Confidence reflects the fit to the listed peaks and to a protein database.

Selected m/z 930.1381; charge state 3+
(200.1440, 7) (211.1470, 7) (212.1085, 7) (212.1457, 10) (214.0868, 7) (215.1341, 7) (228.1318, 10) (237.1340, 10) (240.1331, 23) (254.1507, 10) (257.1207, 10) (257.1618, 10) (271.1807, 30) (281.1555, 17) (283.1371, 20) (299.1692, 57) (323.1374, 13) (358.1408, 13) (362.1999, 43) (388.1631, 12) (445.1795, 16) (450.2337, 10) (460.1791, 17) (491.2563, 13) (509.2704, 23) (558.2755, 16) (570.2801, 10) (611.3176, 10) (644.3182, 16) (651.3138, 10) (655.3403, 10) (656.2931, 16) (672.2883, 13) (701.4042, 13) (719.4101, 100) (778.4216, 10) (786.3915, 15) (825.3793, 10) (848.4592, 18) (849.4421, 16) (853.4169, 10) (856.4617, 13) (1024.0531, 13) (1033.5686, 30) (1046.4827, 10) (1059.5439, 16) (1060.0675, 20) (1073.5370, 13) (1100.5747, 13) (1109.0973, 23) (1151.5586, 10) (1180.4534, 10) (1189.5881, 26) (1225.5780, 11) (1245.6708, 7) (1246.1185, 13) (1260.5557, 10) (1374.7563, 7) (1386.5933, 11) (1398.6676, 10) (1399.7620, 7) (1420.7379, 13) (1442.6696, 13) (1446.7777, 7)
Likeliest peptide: NAINC(+57.02)VAGGIIDESNNIGKEPLFSQK
Confidence: very likely, 90%
Calculated mass: 2787.3861 Da
Error: +2.3 ppm
Explained intensity: 39%
Bond coverage: 8 of 25
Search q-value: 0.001
Observed mass: 2787.392 Da
Stretches of unproven order: N1-I3, N4-I11, D12-S14, N15-I17, G18-K19, P21-L22, S24-K26
Explained peaks: int(VAG) = 228.13; y2-H2O = 257.16; a3 = 271.18; b3-H2O = 281.16; b3 = 299.17; y3 = 362.20; int(INC(+57.02)) = 388.16; y4-H2O = 491.26; y4 = 509.27; y6-H2O = 701.40; y6 = 719.41; y7 = 848.46; y15++ = 853.42; y9 = 1033.57; y12 = 1374.76

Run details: Origin (species): Oncorhynchus mykiss. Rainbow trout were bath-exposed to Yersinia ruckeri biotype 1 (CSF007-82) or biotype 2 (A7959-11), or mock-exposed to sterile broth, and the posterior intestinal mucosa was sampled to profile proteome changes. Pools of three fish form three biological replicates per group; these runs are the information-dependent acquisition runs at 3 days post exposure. Recorded for this sample: material: posterior intestinal mucosa; treatment: mock exposure (sterile tryptic soya broth); time: 3 days post exposure; extract: FASP tryptic digest. Enzymatic digestion was performed using trypsin. The instrument was TripleTOF 5600.